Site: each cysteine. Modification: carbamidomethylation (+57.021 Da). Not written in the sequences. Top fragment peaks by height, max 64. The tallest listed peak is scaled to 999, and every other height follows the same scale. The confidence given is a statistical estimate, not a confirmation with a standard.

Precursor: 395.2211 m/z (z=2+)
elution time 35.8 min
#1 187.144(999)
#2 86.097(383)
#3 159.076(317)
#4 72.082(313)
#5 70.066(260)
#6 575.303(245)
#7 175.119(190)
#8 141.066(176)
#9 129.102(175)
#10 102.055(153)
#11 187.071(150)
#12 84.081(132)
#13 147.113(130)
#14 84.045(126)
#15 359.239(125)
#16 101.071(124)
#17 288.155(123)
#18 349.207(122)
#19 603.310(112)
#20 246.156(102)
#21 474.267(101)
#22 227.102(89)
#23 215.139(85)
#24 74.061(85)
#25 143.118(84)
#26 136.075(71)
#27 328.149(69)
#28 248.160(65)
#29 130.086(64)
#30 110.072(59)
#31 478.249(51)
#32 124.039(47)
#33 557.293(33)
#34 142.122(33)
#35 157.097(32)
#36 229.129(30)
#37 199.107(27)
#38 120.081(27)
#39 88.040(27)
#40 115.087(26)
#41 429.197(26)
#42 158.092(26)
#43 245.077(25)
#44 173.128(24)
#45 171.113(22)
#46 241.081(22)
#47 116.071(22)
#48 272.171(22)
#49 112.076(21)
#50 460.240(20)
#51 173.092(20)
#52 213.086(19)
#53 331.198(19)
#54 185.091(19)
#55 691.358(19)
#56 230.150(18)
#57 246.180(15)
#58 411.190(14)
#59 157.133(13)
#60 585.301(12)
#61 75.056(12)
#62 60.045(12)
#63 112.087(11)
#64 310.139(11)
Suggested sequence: TLPETTK 99%
Modified residues: none; Chemical formula: C34H60N8O13; Calculated mass: 788.4280 Da; Precursor error: -0.4 ppm; Matched intensity: 58%; Bond coverage: 5 of 6; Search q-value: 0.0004; Source protein: Large ribosomal subunit protein uL10c (LOC100791748, K7MKF1); Residues: 126-132; Precursor neutral mass: 788.428 Da
What each peak is: Imm-P (70.07), a1 (74.06), Imm-E-H2O (84.05), Imm-K-NH3 (84.08), Imm-L/I (86.10), Imm-E (102.06), y1-H2O (129.10), y1-NH3 (130.09), y1 (147.11), a2 (187.14), internal PE-CO (199.11), b2 (215.14), internal PE (227.10), y2-H2O (230.15), y2 (248.16), y5(2+) (288.16), internal PET-H2O (310.14), internal PET (328.15), y3-H2O (331.20), y3 (349.21), internal PETT (429.20), y4-H2O (460.24), y4 (478.25), y5-H2O (557.29), y5 (575.30)

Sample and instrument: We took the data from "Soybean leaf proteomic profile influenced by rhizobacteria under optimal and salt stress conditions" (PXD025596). Species sampled: Glycine max. Cleaved with trypsin. What were the spectra measured on? Q Exactive HF.